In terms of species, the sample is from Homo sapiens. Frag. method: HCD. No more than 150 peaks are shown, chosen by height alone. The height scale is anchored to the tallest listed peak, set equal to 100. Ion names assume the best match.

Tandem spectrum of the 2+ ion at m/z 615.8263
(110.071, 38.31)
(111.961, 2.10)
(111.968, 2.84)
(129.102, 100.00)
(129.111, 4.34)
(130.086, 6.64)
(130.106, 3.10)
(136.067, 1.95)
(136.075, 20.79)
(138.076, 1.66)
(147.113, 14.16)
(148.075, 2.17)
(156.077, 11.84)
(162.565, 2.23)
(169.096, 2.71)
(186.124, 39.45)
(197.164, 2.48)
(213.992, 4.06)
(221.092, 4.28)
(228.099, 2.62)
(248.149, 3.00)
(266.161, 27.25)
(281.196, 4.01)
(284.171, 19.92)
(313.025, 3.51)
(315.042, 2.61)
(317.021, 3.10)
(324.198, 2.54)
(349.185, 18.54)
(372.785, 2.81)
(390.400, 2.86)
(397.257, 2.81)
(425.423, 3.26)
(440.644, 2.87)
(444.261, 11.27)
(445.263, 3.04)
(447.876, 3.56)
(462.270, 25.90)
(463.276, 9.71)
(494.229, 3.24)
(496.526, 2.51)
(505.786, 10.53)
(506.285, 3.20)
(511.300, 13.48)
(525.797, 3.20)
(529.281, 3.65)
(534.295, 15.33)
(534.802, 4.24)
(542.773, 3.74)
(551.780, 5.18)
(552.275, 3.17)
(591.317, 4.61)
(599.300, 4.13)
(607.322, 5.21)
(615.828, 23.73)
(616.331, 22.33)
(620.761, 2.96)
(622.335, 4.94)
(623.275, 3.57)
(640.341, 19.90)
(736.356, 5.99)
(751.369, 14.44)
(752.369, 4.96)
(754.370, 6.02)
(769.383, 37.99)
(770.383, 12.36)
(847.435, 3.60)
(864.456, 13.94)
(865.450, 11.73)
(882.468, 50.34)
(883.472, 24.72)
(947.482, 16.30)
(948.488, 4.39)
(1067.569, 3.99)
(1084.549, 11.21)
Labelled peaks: y1 +K (147.113), y2 +H (284.171), y3 +L (397.257), y4 +N (511.300), y5 +E (640.341), y6 +E (769.383), y7 +L (882.468), y8 2+ +K (505.786), y9 +G (1067.569), y9 2+ (534.295), b2 +YG (221.092), b3 +K (349.185), b4 +L (462.270), b5 +E (591.317), b8 +ENL (947.482), b9 +H (1084.549), b9 2+ (542.773), y1-H2O (129.102), y1-NH3 (130.086), y2-H2O (266.161), y5-H2O (622.335), y6-H2O (751.369), y7-H2O (864.456), b4-H2O (444.261), prec-NH3 2+ (607.322), prec 2+ (615.828), int(GK) (186.124), immonium H (110.071), immonium Y (136.075), y1-H2O isotope (130.106), b4-H2O isotope (445.263), b4 isotope (463.276), y8 2+ isotope (506.285), y9 2+ isotope (534.802), prec 2+ isotope (616.331), y6-H2O isotope (752.369), y6 isotope (770.383), y7 isotope (883.472), b8 isotope (948.488)
Possible sequences:
1. YGKLEENLHK | confident
Mods: none
Precursor mass error: -1.9 ppm
Intensity explained: 83%
From protein: 4-hydroxy-2-oxoglutarate aldolase, mitochondrial (HOGA1, Q86XE5)
Neutral mass: 1229.638 Da
Residues whose order the peaks leave open: none